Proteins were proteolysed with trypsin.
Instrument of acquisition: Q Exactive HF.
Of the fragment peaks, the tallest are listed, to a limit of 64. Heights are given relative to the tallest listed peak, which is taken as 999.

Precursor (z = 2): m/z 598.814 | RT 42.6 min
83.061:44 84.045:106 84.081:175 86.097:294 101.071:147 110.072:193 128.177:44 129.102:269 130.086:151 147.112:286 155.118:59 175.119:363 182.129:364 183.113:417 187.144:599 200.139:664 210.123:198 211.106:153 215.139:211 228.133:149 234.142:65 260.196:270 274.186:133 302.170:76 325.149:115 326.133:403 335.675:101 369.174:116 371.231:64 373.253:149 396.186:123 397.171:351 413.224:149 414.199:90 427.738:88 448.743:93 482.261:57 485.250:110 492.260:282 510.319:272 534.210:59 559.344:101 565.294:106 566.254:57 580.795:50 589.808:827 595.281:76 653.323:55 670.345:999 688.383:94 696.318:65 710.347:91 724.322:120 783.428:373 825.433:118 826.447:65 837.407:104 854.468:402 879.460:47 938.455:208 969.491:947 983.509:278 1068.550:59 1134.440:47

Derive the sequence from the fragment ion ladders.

Precursor at m/z 598.814 and 2+, hence neutral mass 1195.613 Da.

Take water plus a proton (19.018) as the start and read the y series from the C-terminus:
y1 175.119: +156.101 = R
y2 274.186: +99.067 = V
y3 373.253: +99.067 = V
y4 510.319: +137.066 = H
y5 670.345: +160.026 = C(+57.02)
y6 783.428: +113.083 = L/I
y7 854.468: +71.040 = A
y8 969.491: +115.023 = D
y9 1068.550: +99.059 = V
Between the last y ion and the whole peptide (MH+): 128.07 = Q

b ions in order from the N-terminus, measured from a proton (1.007):
b2 228.133: +227.126 = a mass that would fit A + R, or L/I + N, or Q + V
b? 414.199: +186.066 = a mass that would fit W, or A + D, or E + G

With a calculated mass of 1195.613 Da, QVDAIC[Carbamidomethyl]HVVR is the matched peptide. The mass differences alone cannot distinguish L from I.

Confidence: almost certain, 99%
What each peak is: 84.045 = Q-NH3 immonium; 86.097 = L/I immonium; 101.071 = a1; 110.072 = H immonium; 175.119 = y1; 200.139 = a2; 210.123 = b2-H2O; 211.106 = b2-NH3; 228.133 = b2; 274.186 = y2; 325.149 = b3-H2O; 326.133 = b3-NH3; 335.675 = y5++; 373.253 = y3; 396.186 = b4-H2O; 397.171 = b4-NH3; 414.199 = b4; 427.738 = y7++; 485.250 = y8++; 510.319 = y4; 589.808 = precursor-H2O++; 653.323 = y5-NH3; 670.345 = y5; 783.428 = y6; 854.468 = y7; 969.491 = y8; 1068.550 = y9
Probably co-isolated: TLSAHEAVELK (2+, m/z 599.33): 147.112 = y1; 215.139 = b2; 260.196 = y2; 302.170 = b3; 559.344 = y5; 688.383 = y6; 710.347 = b7; 938.455 = b9; 983.509 = y9